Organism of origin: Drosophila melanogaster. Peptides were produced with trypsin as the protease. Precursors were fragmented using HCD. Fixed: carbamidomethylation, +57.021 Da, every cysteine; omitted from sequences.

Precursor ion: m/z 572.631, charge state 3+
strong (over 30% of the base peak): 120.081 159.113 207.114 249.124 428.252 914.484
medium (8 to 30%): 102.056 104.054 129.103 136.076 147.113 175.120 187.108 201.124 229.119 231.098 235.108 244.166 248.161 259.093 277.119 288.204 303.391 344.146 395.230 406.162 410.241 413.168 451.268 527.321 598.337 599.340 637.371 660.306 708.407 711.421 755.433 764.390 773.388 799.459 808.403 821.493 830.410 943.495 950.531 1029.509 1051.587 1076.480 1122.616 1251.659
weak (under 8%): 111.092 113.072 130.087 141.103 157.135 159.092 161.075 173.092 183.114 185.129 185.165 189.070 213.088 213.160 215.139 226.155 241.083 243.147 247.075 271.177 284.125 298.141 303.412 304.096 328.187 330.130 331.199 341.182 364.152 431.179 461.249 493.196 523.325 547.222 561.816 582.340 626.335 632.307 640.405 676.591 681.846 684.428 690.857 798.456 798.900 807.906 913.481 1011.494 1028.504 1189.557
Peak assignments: 428.252: y(4), 129.103: y(1)-H2O, 244.166: y(2), 660.306: b(6), 147.113: y(1), 104.054: imm(M), 755.433: y(7), 830.410: b(8), 527.321: y(5), 1076.480: b(10), 410.241: y(4)-H2O, 943.495: y(9), 773.388: b(7), 640.405: y(6), 130.087: y(1)-NH3, 547.222: b(5), 331.199: y(3), 226.155: y(2)-H2O, 1189.557: b(11), 632.307: a(6)
Peptide matches:
#1 KGMN(deam)DLLGMDLVPSPK (prob. 90%)
Formula: C74H126N18O24S2
Theoretical neutral mass: 1714.8634 Da
Intensity explained: 21%
Bonds covered: 11 of 15
From protein: Cytochrome c oxidase subunit 5A, mitochondrial (COX5A, Q94514)